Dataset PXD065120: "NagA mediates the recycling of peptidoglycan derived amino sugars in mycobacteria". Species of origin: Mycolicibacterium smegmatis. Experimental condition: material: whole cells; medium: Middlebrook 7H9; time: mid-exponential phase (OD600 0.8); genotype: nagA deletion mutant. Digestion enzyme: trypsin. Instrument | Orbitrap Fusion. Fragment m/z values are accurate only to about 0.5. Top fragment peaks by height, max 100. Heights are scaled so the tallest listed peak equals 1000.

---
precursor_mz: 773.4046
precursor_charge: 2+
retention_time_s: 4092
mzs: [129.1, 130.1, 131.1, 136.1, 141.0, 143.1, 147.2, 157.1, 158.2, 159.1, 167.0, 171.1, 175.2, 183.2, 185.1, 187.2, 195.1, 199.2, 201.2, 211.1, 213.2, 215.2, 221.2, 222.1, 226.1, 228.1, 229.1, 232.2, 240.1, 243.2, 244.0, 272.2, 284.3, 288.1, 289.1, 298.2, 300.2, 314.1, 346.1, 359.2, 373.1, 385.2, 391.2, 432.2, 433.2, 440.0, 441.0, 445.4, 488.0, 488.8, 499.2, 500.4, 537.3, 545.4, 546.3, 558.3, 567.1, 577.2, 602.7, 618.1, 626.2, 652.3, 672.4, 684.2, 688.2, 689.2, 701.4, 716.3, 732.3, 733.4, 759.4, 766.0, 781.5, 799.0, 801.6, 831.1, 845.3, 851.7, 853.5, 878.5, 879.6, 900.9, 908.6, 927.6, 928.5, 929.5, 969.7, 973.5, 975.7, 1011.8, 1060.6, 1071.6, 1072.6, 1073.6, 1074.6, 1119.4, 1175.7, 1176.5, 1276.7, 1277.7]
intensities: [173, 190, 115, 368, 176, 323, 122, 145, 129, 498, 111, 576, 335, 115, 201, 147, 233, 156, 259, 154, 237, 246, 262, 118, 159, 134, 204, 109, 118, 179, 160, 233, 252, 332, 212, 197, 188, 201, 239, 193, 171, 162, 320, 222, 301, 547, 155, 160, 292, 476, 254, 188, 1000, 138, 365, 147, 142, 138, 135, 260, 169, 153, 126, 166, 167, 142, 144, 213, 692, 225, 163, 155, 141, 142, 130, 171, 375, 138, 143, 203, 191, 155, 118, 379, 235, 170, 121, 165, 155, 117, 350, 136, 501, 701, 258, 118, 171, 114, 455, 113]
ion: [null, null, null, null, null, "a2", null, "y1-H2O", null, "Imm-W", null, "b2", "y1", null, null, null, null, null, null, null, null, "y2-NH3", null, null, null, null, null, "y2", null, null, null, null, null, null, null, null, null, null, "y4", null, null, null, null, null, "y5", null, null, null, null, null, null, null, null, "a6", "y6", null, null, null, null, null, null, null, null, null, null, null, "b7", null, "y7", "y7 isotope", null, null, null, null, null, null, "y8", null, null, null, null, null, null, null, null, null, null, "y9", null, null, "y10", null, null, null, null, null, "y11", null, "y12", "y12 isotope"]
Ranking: {"VAVTDSQIWLSGGGR": "secure, 99%"}
Elemental formula: C67H108N20O22
Calculated mass: 1544.7947 Da
Precursor error: -0.0 ppm
Explained intensity: 26%
Bond coverage: 12 of 14
Observed mass: 1544.795 Da